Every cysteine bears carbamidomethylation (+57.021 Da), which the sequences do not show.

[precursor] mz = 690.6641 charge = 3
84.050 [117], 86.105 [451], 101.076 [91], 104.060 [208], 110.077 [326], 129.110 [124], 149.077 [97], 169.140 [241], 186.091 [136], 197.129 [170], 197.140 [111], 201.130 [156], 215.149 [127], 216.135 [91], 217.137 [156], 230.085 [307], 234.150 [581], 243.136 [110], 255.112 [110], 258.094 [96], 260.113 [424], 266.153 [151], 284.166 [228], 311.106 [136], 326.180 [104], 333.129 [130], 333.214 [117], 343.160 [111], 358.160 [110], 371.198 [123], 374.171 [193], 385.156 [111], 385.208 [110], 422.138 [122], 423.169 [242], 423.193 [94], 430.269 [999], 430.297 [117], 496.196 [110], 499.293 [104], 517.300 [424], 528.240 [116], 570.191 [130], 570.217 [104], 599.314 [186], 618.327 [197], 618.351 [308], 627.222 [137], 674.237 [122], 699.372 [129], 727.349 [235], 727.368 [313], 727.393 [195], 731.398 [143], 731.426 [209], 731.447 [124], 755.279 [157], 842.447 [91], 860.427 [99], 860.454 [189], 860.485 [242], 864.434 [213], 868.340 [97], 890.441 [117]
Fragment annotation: y2 234.150, y3 333.214, y4 430.269, y5 517.300, y6 618.351, y7 731.426, y8 860.485, b2 260.113, b3 423.169, b4 570.217, b5 627.222, b6 755.279, b7 868.340, y2-H2O 216.135, y5-H2O 499.293, y8-H2O 842.447, int(SPV-H2O) 266.153, int(SPV) 284.166, int(M[Oxidation]GQ) 333.129, int(LND) 343.160, int(DLE) 358.160, int(SPVS) 371.198, int(TSPV) 385.208, int(QYM[Oxidation]G) 496.196
Matches: {"MQYM[Oxidation]GQLNDLEITSPVSK": 0.95}
Calculated monoisotopic mass: 2068.9809 Da
Precursor mass error: -5.0 ppm
Matched intensity: 45%
Bonds covered: 13 of 17
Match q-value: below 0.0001

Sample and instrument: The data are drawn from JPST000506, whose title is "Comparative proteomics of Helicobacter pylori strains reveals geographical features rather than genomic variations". Conditions of this sample: organism: Helicobacter pylori. Proteolysis: trypsin.